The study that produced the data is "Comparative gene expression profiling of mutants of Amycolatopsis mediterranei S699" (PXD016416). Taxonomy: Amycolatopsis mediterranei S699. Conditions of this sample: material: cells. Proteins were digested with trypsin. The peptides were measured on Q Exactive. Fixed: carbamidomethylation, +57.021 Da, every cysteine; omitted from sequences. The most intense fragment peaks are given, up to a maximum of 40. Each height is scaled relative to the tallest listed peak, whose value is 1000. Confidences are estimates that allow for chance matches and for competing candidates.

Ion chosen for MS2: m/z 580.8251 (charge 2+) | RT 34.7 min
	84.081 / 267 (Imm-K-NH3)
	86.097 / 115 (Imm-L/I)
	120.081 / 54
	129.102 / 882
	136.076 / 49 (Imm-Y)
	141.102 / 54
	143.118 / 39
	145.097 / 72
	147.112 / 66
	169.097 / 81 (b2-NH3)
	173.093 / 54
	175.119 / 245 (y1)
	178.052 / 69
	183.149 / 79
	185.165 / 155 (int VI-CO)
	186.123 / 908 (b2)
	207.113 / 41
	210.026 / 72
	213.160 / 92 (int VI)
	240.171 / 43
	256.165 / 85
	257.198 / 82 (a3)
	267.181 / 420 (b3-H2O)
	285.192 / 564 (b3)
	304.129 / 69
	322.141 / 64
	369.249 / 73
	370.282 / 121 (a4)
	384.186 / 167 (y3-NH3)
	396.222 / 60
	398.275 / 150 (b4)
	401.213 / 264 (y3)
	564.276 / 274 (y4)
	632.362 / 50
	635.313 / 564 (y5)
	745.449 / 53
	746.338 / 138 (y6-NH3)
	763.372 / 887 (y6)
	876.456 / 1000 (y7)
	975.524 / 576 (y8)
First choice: GKVIQAYPER
Posterior probability: 99%
Mods: none; Theoretical neutral mass: 1159.6350 Da; Error: +0.6 ppm; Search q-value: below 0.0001; Taxon: Amycolatopsis mediterranei; Residues the ladder does not order: G1-K2, P8-E9